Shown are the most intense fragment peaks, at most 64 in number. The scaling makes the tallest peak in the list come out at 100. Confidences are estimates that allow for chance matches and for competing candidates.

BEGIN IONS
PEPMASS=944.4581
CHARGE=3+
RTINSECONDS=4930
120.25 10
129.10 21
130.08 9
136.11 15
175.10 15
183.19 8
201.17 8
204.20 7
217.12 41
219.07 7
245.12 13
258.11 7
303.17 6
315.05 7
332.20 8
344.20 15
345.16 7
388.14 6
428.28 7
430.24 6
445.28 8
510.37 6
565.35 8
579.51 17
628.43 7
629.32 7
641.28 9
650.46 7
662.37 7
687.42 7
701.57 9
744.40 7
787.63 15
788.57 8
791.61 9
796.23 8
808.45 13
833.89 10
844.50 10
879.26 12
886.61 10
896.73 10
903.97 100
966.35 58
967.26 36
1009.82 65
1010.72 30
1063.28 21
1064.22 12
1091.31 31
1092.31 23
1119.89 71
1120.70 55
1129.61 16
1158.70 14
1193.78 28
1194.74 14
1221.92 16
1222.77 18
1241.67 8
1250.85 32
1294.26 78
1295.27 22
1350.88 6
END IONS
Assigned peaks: 1294.26 = y25 2+ | 1119.89 = y21 2+ | 1009.82 = y19 2+ | 966.35 = y18 2+ | 217.12 = a2 | 1250.85 = y24 2+ | 1091.31 = y20 2+ | 1193.78 = y22 2+ | 1221.92 = y23 2+ | 175.10 = y1 | 344.20 = y6 2+ | 136.11 = immonium Y | 1158.70 = y11 | 245.12 = b2 | 844.50 = y16 2+ | 120.25 = immonium F | 565.35 = a6 | 332.20 = b3 | 744.40 = y14 2+ | 687.42 = y6 | 650.46 = b7 | 430.24 = y4 | 1350.88 = y26 2+
Peptide: MLSGGFGYSPFLSITDGN(deam)MPATRPASR (0.90)
Calculated mass: 2830.3418 Da | Share of listed intensity explained: 48% | Protein: Myeloid leukemia factor 2 (Mlf2, Q99KX1) | Organism: Mus musculus | Observed mass: 2830.352 Da

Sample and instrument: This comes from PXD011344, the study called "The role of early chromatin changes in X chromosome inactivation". Sampled organism(s): Mus musculus. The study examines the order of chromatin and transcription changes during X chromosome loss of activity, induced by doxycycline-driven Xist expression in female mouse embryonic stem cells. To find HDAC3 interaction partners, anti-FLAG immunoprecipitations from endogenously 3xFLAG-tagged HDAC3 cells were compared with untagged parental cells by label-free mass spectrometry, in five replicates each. Conditions of this sample: strain: TX1072 female embryonic stem cell line or derived clone; material: embryonic stem cell nuclear extract; extract: anti-FLAG immunoprecipitation, on-bead digest. Proteins were subjected to digestion with trypsin. Instrument used: Orbitrap Fusion. Fragmentation used: HCD. Fragment masses are of low resolution, good to about 0.5 m/z.